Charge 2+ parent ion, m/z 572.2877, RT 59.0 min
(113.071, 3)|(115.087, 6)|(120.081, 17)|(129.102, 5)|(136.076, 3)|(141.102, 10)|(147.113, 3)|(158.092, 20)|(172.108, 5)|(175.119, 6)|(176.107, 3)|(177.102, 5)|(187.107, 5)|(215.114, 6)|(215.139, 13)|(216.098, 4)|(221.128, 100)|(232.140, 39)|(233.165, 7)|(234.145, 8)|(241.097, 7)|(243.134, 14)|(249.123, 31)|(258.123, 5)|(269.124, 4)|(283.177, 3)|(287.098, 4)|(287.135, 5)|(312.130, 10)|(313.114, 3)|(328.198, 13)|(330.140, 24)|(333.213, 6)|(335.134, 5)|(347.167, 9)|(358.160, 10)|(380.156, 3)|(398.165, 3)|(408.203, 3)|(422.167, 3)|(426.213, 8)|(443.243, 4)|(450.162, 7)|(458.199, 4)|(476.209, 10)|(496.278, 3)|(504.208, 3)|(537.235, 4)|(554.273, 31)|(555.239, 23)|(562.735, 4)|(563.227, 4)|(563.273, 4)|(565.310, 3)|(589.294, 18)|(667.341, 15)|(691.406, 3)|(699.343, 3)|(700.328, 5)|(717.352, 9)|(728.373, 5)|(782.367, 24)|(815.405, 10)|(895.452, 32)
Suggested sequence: TFLDGNYVSK
Estimated confidence: secure
PTMs: none
Chemical formula: C52H78N12O17
Precursor error: +0.1 ppm
Share of listed intensity explained: 39%
Protein: Mucoidy inhibitor A (A0A0F7SQX2)
Stretches of unproven order: T1-F2, G5-N6
Peak identities: 120.081 -> imm F; 129.102 -> y1-H2O; 136.076 -> imm Y; 147.113 -> y1; 221.128 -> a2; 234.145 -> y2; 249.123 -> b2; 287.098 -> int(DGN); 333.213 -> y3; 335.134 -> int(GNY); 450.162 -> int(DGNY); 496.278 -> y4; 667.341 -> y6; 782.367 -> y7; 895.452 -> y8

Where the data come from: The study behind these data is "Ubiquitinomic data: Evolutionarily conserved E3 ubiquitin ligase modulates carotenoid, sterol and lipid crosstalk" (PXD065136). Taxon: Phaffia rhodozyma. Sample conditions: strain: CBS 6938; genotype: wild type; material: cells; time: 12 h culture; extract: K-ε-GG ubiquitin remnant peptide enrichment. The proteins were cleaved with trypsin. Instrument: Q Exactive HF-X; fragmentation: HCD.